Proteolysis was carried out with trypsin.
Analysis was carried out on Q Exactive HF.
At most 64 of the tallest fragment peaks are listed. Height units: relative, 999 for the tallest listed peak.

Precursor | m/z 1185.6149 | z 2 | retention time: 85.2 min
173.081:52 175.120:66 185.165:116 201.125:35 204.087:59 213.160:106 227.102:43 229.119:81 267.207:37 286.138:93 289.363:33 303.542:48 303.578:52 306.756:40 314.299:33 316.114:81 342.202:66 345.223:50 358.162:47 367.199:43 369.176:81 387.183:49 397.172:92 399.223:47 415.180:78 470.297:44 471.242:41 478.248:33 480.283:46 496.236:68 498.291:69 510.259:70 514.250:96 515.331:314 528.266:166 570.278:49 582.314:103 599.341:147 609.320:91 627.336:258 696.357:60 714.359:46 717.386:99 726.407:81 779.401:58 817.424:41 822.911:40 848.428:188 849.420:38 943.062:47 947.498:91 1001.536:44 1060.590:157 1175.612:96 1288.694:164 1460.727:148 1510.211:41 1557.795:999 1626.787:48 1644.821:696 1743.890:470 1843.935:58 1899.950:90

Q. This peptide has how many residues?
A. Number of residues: 23.

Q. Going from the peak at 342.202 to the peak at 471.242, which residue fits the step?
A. Gap of 129.040 observed, consistent with residue mass 129.043 for glutamate (E).

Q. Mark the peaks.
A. 175.120 (y1) | 185.165 (a2) | 201.125 (internal-VE-CO) | 213.160 (b2) | 229.119 (internal-VE) | 286.138 (internal-EGV) | 316.114 (internal-EEG) | 342.202 (b3) | 345.223 (y3) | 358.162 (internal-VEE) | 415.180 (internal-VEEG) | 471.242 (b4) | 510.259 (b5-H2O) | 515.331 (y5) | 528.266 (b5) | 599.341 (a6) | 609.320 (b6-H2O) | 627.336 (b6) | 717.386 (y7) | 726.407 (b7) | 779.401 (y15++) | 822.911 (y16++) | 848.428 (y8) | 947.498 (y9) | 1060.590 (y10) | 1175.612 (y11) | 1288.694 (y12) | 1460.727 (y14) | 1557.795 (y15) | 1644.821 (y16) | 1743.890 (y17)

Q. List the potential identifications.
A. LVEEGVVSPGDLDLVMSDGLGLR
Confidence in the match: secure
Alternative assignments: n/a